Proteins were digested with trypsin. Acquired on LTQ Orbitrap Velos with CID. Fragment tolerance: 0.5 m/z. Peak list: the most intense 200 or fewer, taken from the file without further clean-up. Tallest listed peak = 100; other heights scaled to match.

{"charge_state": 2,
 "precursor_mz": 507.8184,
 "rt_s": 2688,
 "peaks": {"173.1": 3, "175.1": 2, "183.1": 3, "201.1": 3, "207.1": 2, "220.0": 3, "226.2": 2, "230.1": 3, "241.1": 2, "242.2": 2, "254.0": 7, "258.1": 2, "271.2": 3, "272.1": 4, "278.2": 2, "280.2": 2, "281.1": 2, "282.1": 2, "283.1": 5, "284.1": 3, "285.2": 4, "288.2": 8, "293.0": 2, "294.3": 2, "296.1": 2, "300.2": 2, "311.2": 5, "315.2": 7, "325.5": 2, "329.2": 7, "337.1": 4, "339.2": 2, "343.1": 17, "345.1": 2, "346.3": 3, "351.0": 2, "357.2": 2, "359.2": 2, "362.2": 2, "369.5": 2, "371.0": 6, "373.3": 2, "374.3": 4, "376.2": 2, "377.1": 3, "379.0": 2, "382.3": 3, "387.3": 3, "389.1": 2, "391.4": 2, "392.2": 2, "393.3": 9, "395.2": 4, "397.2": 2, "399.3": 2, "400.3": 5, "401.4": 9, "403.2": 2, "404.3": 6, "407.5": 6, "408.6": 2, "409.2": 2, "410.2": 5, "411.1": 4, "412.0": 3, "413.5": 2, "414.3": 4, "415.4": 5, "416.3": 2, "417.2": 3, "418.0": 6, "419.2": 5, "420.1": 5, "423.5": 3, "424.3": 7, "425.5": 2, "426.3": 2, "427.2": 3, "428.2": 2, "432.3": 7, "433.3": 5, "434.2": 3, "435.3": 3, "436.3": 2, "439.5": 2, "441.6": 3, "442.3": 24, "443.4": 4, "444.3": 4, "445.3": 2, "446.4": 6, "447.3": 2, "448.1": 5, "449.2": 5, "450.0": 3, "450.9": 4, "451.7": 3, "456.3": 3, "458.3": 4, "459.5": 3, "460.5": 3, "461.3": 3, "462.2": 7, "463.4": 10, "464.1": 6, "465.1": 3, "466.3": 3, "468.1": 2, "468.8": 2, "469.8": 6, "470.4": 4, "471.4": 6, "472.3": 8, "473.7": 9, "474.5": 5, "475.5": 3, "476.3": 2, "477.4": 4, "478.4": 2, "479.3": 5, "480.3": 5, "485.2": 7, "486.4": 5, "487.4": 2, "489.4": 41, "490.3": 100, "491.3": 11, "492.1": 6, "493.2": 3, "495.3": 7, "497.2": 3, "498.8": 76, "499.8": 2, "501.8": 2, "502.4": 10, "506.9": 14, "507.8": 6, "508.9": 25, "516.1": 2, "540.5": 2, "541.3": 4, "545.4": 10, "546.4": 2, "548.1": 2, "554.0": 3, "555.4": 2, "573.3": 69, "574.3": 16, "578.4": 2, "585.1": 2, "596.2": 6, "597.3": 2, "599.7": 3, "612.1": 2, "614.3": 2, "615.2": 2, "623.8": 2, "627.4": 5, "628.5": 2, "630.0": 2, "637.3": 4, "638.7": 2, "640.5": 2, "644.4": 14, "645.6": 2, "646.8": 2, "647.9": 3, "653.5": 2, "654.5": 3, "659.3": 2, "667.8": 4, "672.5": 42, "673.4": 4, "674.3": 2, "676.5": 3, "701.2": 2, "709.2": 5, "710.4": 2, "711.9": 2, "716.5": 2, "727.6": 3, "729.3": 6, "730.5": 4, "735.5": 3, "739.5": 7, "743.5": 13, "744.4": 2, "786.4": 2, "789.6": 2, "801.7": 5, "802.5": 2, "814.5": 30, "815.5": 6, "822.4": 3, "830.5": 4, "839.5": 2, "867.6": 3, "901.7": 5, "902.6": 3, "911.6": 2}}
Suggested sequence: LSAAVATILR (prob. 0.99)
Modifications: none
Elemental formula: C45H83N13O13
Precursor mass error: -1.1 ppm
Intensity explained: 31%
Cleavages seen: 8 of 9
Matched peaks: 175.1 = y1+ | 183.1 = b2-H2O+ | 201.1 = b2+ | 288.2 = y2+ | 315.2 = a4+ | 343.1 = b4+ | 401.4 = y3+ | 442.3 = b5+ | 443.4 = b5+ isotope | 495.3 = b6-H2O+ | 498.8 = parent-H2O++ | 502.4 = y4+ | 573.3 = y5+ | 574.3 = y5+ isotope | 672.5 = y6+ | 673.4 = y6+ isotope | 743.5 = y7+ | 744.4 = y7+ isotope | 814.5 = y8+ | 815.5 = y8+ isotope